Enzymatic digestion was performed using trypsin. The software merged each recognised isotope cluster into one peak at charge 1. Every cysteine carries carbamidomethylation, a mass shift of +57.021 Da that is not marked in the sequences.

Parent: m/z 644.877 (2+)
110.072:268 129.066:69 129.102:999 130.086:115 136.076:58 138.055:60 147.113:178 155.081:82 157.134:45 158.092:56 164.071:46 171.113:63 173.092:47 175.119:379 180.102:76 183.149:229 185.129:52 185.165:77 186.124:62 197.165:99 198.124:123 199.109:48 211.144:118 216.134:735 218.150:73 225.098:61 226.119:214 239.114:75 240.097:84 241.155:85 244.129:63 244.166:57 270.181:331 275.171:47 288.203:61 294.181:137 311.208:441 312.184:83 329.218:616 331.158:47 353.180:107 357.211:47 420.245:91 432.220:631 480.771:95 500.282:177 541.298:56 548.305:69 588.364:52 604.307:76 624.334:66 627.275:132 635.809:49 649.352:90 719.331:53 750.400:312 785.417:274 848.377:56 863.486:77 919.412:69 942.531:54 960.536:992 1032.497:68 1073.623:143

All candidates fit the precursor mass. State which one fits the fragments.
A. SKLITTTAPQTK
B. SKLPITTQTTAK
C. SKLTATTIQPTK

Option B.

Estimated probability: 99%
Assigned peaks: 147.113 -> y1+ +K, 218.150 -> y2+ +A, 420.245 -> y4+ +TT, 548.305 -> y5+ +Q, 649.352 -> y6+ +T, 750.400 -> y7+ +T, 863.486 -> y8+ +I, 960.536 -> y9+ +P, 480.771 -> y9++, 1073.623 -> y10+ +L, 216.134 -> b2+ +SK, 329.218 -> b3+ +L, 129.102 -> y1-H2O+, 130.086 -> y1-NH3+, 942.531 -> y9-H2O+, 198.124 -> b2-H2O+, 199.109 -> b2-NH3+, 311.208 -> b3-H2O+, 155.081 -> internal-TA-H2O, 173.092 -> internal-TA, 183.149 -> internal-LP-CO, 211.144 -> internal-LP, 541.298 -> internal-PITTQ